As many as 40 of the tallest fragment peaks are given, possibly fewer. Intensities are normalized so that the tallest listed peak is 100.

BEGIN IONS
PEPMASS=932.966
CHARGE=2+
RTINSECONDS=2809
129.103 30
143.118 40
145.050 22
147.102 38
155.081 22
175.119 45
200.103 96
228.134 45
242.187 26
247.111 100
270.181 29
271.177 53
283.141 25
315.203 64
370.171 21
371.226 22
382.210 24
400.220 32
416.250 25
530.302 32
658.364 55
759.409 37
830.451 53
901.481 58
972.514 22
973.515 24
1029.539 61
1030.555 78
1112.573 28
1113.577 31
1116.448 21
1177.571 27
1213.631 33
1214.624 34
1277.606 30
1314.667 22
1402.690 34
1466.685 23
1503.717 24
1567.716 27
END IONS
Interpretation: AGAVTSTTM(ox)GAAATGAGALNR - almost certain
Modified residues: oxidation on M9 | Theoretical neutral mass: 1863.9109 Da | Intensity explained: 50% | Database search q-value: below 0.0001 | Protein match: PAS domain-containing protein (CHLRE_08g362100v5, A0A2K3DGM5) | Location: 1178-1198 | Organism: Chlamydomonas reinhardtii | Precursor neutral mass: 1863.917 Da | Residues whose order the peaks leave open: A1-A3, V4-T5, S6-T7, T8-M9, G15-A16, G17-N20
Annotation:
175.119,y1
200.103,b3
228.134,int GAV
382.210,b5-18
400.220,b5
530.302,y5
658.364,y7
759.409,y8
830.451,y9
901.481,y10
972.514,y11
973.515,y11 isotope
1029.539,y12
1112.573,y13-64
1113.577,y13-64 isotope
1213.631,y14-64
1214.624,y14-64 isotope
1277.606,y14
1314.667,y15-64

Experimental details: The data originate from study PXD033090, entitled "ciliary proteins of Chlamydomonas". Source organism: Chlamydomonas reinhardtii. Digestion was done with trypsin. Instrument: Q Exactive HF, HCD.